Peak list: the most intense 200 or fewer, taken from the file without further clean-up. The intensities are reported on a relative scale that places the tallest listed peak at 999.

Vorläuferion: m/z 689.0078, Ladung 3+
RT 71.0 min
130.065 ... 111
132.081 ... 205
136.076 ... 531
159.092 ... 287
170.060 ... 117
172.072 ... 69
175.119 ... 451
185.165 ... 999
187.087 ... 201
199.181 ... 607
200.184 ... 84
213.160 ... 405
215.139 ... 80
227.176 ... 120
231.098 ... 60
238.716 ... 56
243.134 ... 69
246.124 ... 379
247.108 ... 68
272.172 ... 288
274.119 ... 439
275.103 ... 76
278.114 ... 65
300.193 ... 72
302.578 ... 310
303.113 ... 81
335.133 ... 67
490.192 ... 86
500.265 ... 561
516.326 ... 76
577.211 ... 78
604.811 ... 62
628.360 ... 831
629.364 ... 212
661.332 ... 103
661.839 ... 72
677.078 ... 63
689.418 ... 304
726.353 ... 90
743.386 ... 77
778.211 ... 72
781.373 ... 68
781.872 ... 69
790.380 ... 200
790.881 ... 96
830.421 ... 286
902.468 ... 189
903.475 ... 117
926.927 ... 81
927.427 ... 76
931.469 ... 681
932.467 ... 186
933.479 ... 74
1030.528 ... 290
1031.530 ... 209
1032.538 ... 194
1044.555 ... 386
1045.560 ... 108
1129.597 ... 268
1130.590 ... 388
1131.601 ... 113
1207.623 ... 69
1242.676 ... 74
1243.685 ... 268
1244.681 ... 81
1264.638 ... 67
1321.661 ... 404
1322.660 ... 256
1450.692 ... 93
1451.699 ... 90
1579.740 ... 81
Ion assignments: y1 +R = 175.119; y2 +P = 272.172; y4 +PM = 500.265; y5 +K = 628.360; y6 +D = 743.386; y7 +S = 830.421; y8 +T = 931.469; y9 +L = 1044.555; y10 +Y = 1207.623; y11 +G = 1264.638; y12 +G = 1321.661; y12^2 = 661.332; y13 +E = 1450.692; y14 +E = 1579.740; y14^2 = 790.380; y16^2 +SW = 926.927; b2 +LV = 213.160; b3 +S = 300.193; y14-18^2 = 781.373; b6-18 = 726.353; a2 = 185.165; internal-LT = 215.139; internal-SW-28 = 246.124; internal-SW = 274.119; internal-GGY = 278.114; Y immonium = 136.076; W immonium = 159.092; y5 isotope = 629.364; y12^2 isotope = 661.839; y14-18^2 isotope = 781.872; y14^2 isotope = 790.881; y16^2 isotope = 927.427; y8 isotope = 932.467; y8 2nd isotope = 933.479; y9 isotope = 1045.560; y12 isotope = 1322.660; y13 isotope = 1451.699
Peptide: LVSWEEGGYLTSDKPMPR, 99%
Modifications: none; Molecular formula: C92H141N23O29S; Monoisotopic mass: 2063.9986 Da; Precursor mass error: +1.4 ppm; Explained intensity: 64%; Cleavages seen: 15 of 17; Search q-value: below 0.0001; Protein: Long-chain-fatty-acid--CoA ligase 3 (KK1_026471, A0A151SA95); Organism: Cajanus cajan
Apparently also in the isolation window: LLEYGNMLVQEQENVKR, charge 3, m/z 688.36; its peaks: b2 = 227.176; y4 = 516.326; y7 = 902.468; y8 = 1030.528; y9 = 1129.597; y10 = 1242.676

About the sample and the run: Sampled organism(s): Cajanus cajan. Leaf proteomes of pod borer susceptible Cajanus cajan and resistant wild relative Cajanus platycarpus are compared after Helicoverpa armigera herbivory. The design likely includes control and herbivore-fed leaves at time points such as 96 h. Recorded for this sample: material: leaf. The protease used was trypsin. Instrument for these spectra: Q Exactive HF.